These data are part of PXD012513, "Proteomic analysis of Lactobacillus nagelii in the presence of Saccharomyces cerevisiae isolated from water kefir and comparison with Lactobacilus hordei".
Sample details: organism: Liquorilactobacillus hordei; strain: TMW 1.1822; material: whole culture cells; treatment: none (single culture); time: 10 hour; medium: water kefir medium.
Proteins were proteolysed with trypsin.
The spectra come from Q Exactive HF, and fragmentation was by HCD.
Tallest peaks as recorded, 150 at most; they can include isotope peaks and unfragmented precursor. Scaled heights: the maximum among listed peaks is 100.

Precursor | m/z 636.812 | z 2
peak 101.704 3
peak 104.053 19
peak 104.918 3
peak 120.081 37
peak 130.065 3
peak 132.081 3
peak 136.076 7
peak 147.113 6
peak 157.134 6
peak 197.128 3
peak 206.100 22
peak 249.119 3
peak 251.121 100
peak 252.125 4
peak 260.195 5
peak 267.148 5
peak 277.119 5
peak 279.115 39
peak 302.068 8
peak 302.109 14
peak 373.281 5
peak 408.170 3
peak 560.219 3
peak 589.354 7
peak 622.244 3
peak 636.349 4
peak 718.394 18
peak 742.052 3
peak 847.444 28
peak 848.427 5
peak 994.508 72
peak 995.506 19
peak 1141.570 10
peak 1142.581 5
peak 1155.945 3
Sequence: MFFEESELLK
Probability correct: 99%
PTMs: none
Elemental formula: C59H89N11O18S
Calculated monoisotopic mass: 1271.6108 Da
Intensity explained: 79%
Cleavages seen: 8 of 9
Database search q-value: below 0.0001
Protein: Aspartate aminotransferase (BSQ49_01850, A0A3S6QM90)
Protein positions: 1-10
Peak annotations:
104.05	imm M
120.08	imm F
147.11	y_1
251.12	a_2
252.13	a_2 M+1
260.20	y_2
277.12	int. FE
279.12	b_2
373.28	y_3
408.17	b_3-H2O
589.35	y_5
718.39	y_6
847.44	y_7
994.51	y_8
995.51	y_8 M+1
1141.57	y_9
1142.58	y_9 M+1